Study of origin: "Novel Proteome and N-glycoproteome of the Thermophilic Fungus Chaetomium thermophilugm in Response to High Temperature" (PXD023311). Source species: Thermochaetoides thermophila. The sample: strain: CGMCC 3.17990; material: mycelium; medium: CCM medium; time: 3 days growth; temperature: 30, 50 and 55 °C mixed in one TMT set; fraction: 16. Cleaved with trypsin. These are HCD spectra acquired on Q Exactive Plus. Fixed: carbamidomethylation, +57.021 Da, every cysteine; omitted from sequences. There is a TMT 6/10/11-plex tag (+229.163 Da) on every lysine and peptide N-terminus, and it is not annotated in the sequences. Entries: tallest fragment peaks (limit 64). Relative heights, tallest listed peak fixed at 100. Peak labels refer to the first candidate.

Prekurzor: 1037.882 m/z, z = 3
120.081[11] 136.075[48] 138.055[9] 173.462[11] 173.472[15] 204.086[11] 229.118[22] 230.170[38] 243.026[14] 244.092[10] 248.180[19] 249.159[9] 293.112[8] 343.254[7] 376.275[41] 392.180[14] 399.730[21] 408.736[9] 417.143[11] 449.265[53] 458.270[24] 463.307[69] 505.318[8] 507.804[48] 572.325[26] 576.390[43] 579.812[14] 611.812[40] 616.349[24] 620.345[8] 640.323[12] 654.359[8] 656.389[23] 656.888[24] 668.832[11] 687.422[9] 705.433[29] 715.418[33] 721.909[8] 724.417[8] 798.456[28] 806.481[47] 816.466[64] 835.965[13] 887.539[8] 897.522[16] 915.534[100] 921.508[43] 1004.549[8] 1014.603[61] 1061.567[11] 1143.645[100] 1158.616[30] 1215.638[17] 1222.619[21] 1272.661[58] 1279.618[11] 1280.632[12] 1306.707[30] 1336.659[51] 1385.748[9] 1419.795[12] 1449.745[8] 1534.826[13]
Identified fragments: 136.075 [immonium Y]; 229.118 [int(EV)]; 230.170 [whole tag]; 244.092 [int(DQ)]; 293.112 [int(EY)]; 343.254 [b1]; 376.275 [y1]; 392.180 [int(VEY)]; 417.143 [int(PGM[Oxidation]D)]; 463.307 [y2]; 576.390 [y3]; 579.812 [y9-CH4SO++]; 611.812 [y9++]; 616.349 [b4]; 640.323 [y10++]; 668.832 [y11++]; 687.422 [y4-H2O]; 705.433 [y4]; 715.418 [b5]; 798.456 [b6-H2O]; 806.481 [y5]; 816.466 [b6]; 887.539 [a7]; 897.522 [b7-H2O]; 915.534 [b7]; 921.508 [y6]; 1004.549 [y7-CH4SO]; 1014.603 [b8]; 1061.567 [y8-CH4SO]; 1143.645 [b9]; 1158.616 [y9-CH4SO]; 1215.638 [y10-CH4SO]; 1222.619 [y9]; 1272.661 [y11-CH4SO]; 1306.707 [b10]; 1336.659 [y11]; 1385.748 [y12-CH4SO]; 1419.795 [b11]; 1449.745 [y12]; 1534.826 [b12]
ID: LGSEVTVVEYLDQIGGPGM[Oxidation]DTEISK
Match probability: 0.90
Explained intensity: 75%
Protein match: Dihydrolipoamide dehydrogenase (CTHT_0048590, G0SB20)
Stretches of unproven order: G2-E4, P17-M19